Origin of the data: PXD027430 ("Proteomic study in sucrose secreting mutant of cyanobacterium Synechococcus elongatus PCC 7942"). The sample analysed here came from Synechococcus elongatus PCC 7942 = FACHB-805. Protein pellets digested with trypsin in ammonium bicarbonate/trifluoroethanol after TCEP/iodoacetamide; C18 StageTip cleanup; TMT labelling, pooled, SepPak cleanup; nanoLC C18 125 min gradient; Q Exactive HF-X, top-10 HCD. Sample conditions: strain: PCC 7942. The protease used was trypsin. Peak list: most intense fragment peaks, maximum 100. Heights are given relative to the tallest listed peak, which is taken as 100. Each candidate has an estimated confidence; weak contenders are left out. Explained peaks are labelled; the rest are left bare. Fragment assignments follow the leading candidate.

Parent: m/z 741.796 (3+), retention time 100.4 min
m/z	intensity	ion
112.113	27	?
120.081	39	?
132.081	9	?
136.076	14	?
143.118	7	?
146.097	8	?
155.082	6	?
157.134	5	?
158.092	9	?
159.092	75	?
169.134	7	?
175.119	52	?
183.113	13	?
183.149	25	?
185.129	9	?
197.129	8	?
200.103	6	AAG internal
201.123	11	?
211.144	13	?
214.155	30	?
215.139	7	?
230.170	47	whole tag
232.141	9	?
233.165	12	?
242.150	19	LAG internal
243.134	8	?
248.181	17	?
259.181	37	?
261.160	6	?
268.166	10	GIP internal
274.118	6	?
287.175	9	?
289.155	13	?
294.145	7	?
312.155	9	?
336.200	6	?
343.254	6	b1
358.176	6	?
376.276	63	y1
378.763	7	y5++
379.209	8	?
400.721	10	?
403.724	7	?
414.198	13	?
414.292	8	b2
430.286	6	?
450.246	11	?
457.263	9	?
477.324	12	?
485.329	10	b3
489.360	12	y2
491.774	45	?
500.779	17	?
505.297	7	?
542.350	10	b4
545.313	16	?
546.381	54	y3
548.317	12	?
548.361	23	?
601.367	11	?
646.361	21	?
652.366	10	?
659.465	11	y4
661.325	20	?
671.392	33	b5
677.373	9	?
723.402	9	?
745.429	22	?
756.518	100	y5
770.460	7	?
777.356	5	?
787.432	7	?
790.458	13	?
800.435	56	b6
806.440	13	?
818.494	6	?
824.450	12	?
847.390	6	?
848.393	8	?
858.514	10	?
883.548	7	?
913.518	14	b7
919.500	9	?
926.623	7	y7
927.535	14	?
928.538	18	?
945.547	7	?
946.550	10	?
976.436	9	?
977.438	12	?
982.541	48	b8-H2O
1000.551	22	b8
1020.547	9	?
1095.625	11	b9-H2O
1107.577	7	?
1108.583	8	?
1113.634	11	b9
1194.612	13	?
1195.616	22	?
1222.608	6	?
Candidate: [TMT6plex]-IAAGEEISLLAGIPIGIK[TMT6plex] [confident, 99%]
PTMs: a TMT 6/10/11-plex tag on the N-terminus and a TMT 6/10/11-plex tag on K18; Formula: C97[13C]8H181N21[15N]2O28; Calculated monoisotopic mass: 2222.3656 Da; Explained intensity: 35%; Bonds covered: 15 of 17; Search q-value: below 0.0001; Order taken from the database: L10-A11, G12-I13
Probable second peptide in the scan: [TMT6plex]-TVDTVLSWLEADGNLSDR, 3+, precursor 740.72. Ions: 175.119 is y1, 430.286 is b2, 545.313 is b3, 646.361 is b4, 661.325 is y6, 745.429 is b5, 847.390 is y8, 858.514 is b6, 945.547 is b7, 976.436 is y9